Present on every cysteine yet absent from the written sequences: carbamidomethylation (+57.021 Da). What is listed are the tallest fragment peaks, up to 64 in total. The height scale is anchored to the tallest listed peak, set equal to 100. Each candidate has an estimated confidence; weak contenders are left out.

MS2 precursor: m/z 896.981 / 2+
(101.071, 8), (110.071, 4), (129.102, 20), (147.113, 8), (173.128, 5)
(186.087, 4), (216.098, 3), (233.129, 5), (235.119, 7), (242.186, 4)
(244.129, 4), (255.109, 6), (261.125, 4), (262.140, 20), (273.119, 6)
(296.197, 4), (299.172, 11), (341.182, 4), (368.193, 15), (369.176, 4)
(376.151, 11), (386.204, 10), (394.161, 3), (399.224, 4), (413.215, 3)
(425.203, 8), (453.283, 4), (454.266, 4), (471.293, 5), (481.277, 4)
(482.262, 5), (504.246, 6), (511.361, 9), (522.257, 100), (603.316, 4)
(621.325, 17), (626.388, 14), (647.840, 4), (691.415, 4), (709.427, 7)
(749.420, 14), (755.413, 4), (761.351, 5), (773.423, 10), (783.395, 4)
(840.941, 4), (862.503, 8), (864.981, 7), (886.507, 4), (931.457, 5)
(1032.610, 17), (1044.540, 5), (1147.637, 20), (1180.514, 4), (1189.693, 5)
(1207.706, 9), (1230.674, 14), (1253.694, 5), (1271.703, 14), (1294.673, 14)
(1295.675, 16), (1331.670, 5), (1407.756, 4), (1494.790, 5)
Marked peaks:
147.113,y1
262.140,y2
425.203,y3
522.257,y4
621.325,y5
749.420,y6
862.503,y7
1032.610,y9
1147.637,y10
1294.673,y11
647.840,y11^2
1407.756,y12
1494.790,y13
299.172,b3
386.204,b4
761.351,b7
931.457,b9
1044.540,b10
1271.703,b12
129.102,y1-18
244.129,y2-18
504.246,y4-18
603.316,y5-18
1230.674,y11-64
368.193,b4-18
369.176,b4-17
481.277,b5-18
482.262,b5-17
1207.706,b12-64
1253.694,b12-18
864.981,precursor-64^2
186.087,GQ internal
216.098,QS internal
233.129,IM(ox)-28 internal
242.186,IK internal
255.109,GQS-18 internal
261.125,IM(ox) internal
273.119,GQS internal
376.151,IM(ox)N(deam) internal
399.224,N(deam)GII internal
101.071,imm. Q
1295.675,y11+i
Plausible peptides:
* IGQSIM(ox)N(deam)GIIKVPYDK, very high, 99%
Molecular formula: C80H133N19O25S
Monoisotopic mass: 1791.9441 Da
Measured neutral mass: 1791.947 Da
Order not shown by the fragments: I1-Q3, G8-I9

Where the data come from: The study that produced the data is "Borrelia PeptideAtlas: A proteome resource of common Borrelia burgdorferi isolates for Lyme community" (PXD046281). Source species: Borreliella burgdorferi. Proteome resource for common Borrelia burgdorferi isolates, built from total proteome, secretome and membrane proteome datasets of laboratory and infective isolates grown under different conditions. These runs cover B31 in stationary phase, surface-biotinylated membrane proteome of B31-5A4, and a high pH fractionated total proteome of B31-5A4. The sample: run type: fraction series; strain: B31-5A4; extract: total proteome, high pH reversed-phase fractionation; fraction: fraction 2.